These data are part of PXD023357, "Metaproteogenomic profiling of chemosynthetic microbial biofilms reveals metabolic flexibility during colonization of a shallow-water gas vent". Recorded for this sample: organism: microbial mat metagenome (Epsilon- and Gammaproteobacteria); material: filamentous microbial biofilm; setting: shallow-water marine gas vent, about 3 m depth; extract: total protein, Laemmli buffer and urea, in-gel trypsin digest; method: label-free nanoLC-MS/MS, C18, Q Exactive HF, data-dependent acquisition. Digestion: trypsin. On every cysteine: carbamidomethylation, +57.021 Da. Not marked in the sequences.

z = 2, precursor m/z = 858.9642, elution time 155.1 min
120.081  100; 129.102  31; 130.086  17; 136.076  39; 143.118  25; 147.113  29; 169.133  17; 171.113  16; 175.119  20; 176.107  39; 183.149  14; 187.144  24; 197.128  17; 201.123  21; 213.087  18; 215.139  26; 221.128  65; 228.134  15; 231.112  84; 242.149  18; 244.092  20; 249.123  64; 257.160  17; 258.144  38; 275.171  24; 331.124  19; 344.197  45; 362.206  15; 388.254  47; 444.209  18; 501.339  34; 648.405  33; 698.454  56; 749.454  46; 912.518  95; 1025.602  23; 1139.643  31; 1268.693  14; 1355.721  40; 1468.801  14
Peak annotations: 147.113 is y1+ +K, 275.171 is y2+ +Q, 388.254 is y3+ +L, 501.339 is y4+ +L, 648.405 is y5+ +F, 749.454 is y6+ +T, 912.518 is y7+ +Y, 1025.602 is y8+ +I, 1139.643 is y9+ +N, 1268.693 is y10+ +E, 1355.721 is y11+ +S, 1468.801 is y12+ +L, 249.123 is b2+ +FT, 362.206 is b3+ +L, 129.102 is y1-H2O+, 130.086 is y1-NH3+, 257.160 is y2-H2O+, 258.144 is y2-NH3+, 231.112 is b2-H2O+, 344.197 is b3-H2O+, 221.128 is a2+, 187.144 is int(TL-CO), 197.128 is int(TL-H2O), 201.123 is int(LS), 215.139 is int(TL), 228.134 is int(NI), 242.149 is int(LQ), 244.092 is int(EN), 331.124 is int(SEN), 444.209 is int(LSEN), 120.081 is imm(F), 136.076 is imm(Y)
Candidate: FTLSENIYTFLLQK
Probability correct: 0.99
Next best: none in contention
Modified residues: none
Calculated monoisotopic mass: 1715.9134 Da
Bonds covered: 12 of 13
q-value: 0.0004
Measured neutral mass: 1715.914 Da
Order not fixed by the main ion series: F1-T2